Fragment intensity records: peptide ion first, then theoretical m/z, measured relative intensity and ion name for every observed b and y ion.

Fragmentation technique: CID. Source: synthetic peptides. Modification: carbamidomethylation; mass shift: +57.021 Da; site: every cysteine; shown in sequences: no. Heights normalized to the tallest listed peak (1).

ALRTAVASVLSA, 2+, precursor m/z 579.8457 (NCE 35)
```
    177.087; 0.050 (y2)
    290.171; 0.110 (y3)
    341.230; 0.020 (b3)
    389.239; 0.030 (y4)
    435.264; 0.310 (b9++)
    442.277; 0.070 (b4)
    476.271; 0.090 (y5)
    487.785; 0.030 (y10++)
    491.806; 0.870 (b10++)
    513.314; 0.050 (b5)
    535.322; 1.000 (b11++)
    544.327; 0.040 (y11++)
    547.309; 0.080 (y6)
    612.383; 0.090 (b6)
    646.377; 0.020 (y7)
    683.420; 0.110 (b7)
    770.452; 0.100 (b8)
    818.462; 0.020 (y9)
    869.520; 0.430 (b9)
    974.563; 0.010 (y10)
    982.604; 0.380 (b10)
```

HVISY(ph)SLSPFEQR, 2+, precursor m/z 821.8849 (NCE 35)
```
    237.135; 0.080 (b2)
    303.178; 0.080 (y2)
    350.219; 0.130 (b3)
    432.220; 0.040 (y3)
    437.251; 0.020 (b4)
    532.744; 0.020 (b9++)
    579.289; 0.040 (y4)
    603.763; 0.010 (y9++)
    647.279; 0.040 (y10++)
    676.341; 0.870 (y5)
    680.280; 0.080 (b5)
    703.821; 0.020 (y11++)
    734.829; 0.030 (b12++)
    753.355; 0.050 (y12++)
    763.373; 0.560 (y6)
    767.312; 0.080 (b6)
    876.457; 0.110 (y7)
    880.396; 0.200 (b7)
    963.489; 0.230 (y8)
    967.428; 0.370 (b8)
    1064.481; 0.020 (b9)
    1206.519; 0.140 (y9)
    1211.550; 0.040 (b10)
    1293.551; 0.550 (y10)
    1340.592; 0.110 (b11)
    1406.635; 1.000 (y11)
    1468.651; 0.060 (b12)
    1505.704; 0.060 (y12)
```

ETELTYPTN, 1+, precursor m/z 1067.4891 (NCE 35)
```
    331.161; 0.218 (y3)
    494.225; 0.255 (y4)
    574.272; 0.036 (b5)
    595.272; 0.073 (y5)
    708.356; 0.055 (y6)
    737.335; 1.000 (b6)
    834.388; 0.018 (b7)
    837.399; 0.055 (y7)
    935.436; 0.091 (b8)
```

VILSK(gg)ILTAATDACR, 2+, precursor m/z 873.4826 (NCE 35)
```
    326.244; 0.060 (b3)
    335.150; 0.040 (y2)
    382.671; 0.010 (y7++)
    406.187; 0.330 (y3)
    413.276; 0.100 (b4)
    433.195; 0.020 (y8++)
    441.295; 0.040 (b7++)
    489.737; 0.040 (y9++)
    491.818; 0.030 (b8++)
    521.214; 0.270 (y4)
    527.337; 0.020 (b9++)
    546.279; 0.050 (y10++)
    562.856; 0.030 (b10++)
    613.379; 0.040 (b11++)
    622.261; 0.550 (y5)
    655.414; 0.160 (b5)
    667.348; 0.250 (y11++)
    670.893; 0.100 (b12++)
    693.298; 1.000 (y6)
    706.411; 0.170 (b13++)
    710.864; 0.250 (y12++)
    764.336; 0.780 (y7)
    767.406; 0.500 (y13++)
    768.498; 0.400 (b6)
    786.427; 0.090 (b14++)
    823.948; 0.140 (y14++)
    865.383; 0.640 (y8)
    881.582; 0.100 (b7)
    978.467; 0.870 (y9)
    982.630; 0.310 (b8)
    1053.667; 0.380 (b9)
    1091.551; 0.570 (y10)
    1124.704; 0.180 (b10)
    1225.751; 0.160 (b11)
    1333.689; 0.090 (y11)
    1340.778; 0.110 (b12)
    1411.816; 0.080 (b13)
    1420.721; 0.050 (y12)
    1533.805; 0.020 (y13)
    1571.846; 0.050 (b14)
```

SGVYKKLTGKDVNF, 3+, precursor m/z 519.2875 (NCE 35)
```
    166.086; 0.090 (y1)
    244.129; 0.040 (b3)
    280.129; 0.030 (y2)
    379.198; 0.070 (y3)
    388.737; 0.100 (b7++)
    390.698; 0.020 (y7++)
    407.193; 0.020 (b4)
    439.261; 0.040 (b8++)
    447.240; 0.020 (y8++)
    494.225; 0.030 (y4)
    511.287; 0.090 (y9++)
    531.819; 0.040 (b10++)
    575.335; 0.110 (y10++)
    589.332; 0.100 (b11++)
    622.320; 0.020 (y5)
    638.867; 0.390 (b12++)
    656.867; 0.410 (y11++)
    663.382; 0.100 (b6)
    679.341; 0.090 (y6)
    695.888; 1.000 (b13++)
    706.401; 0.080 (y12++)
    734.912; 0.050 (y13++)
    776.466; 0.030 (b7)
    780.389; 0.100 (y7)
    893.473; 0.010 (y8)
```

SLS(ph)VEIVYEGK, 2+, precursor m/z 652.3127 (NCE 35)
```
    201.123; 0.080 (b2)
    204.134; 0.030 (y2)
    298.158; 0.030 (y5++)
    333.177; 0.120 (y3)
    368.122; 0.030 (b3)
    419.221; 0.020 (y7++)
    467.190; 0.020 (b4)
    468.755; 0.030 (y8++)
    496.240; 0.600 (y4)
    552.255; 0.010 (y9++)
    595.309; 0.500 (y5)
    596.233; 1.000 (b5)
    608.797; 0.160 (y10++)
    708.393; 0.230 (y6)
    709.317; 0.130 (b6)
    808.385; 0.140 (b7)
    837.435; 0.420 (y7)
    936.504; 0.100 (y8)
    971.449; 0.020 (b8)
    1100.491; 0.020 (b9)
    1103.502; 0.370 (y9)
    1157.513; 0.040 (b10)
```

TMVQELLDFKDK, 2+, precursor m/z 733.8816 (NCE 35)
```
    233.095; 0.130 (b2)
    262.140; 0.080 (y2)
    332.164; 0.060 (b3)
    383.211; 0.010 (y6++)
    390.235; 0.090 (y3)
    460.222; 0.070 (b4)
    504.274; 0.040 (y8++)
    537.303; 0.500 (y4)
    568.303; 0.150 (y9++)
    589.265; 0.130 (b5)
    603.315; 0.110 (b10++)
    617.838; 1.000 (y10++)
    652.330; 0.490 (y5)
    660.829; 0.060 (b11++)
    683.358; 0.160 (y11++)
    702.349; 0.180 (b6)
    765.414; 0.370 (y6)
    815.433; 0.100 (b7)
    878.498; 0.380 (y7)
    930.460; 0.120 (b8)
    1007.541; 0.430 (y8)
    1077.529; 0.050 (b9)
    1135.599; 0.270 (y9)
    1205.623; 0.010 (b10)
    1234.668; 0.220 (y10)
    1320.650; 0.100 (b11)
```

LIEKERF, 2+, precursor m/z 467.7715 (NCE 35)
```
    166.086; 0.020 (y1)
    227.175; 0.200 (b2)
    242.660; 0.010 (b4++)
    290.166; 0.020 (y4++)
    322.187; 0.090 (y2)
    354.687; 0.170 (y5++)
    356.218; 0.040 (b3)
    385.232; 0.180 (b6++)
    411.229; 0.330 (y6++)
    451.230; 0.220 (y3)
    579.325; 0.320 (y4)
    613.356; 0.030 (b5)
    708.367; 1.000 (y5)
    821.452; 0.030 (y6)
```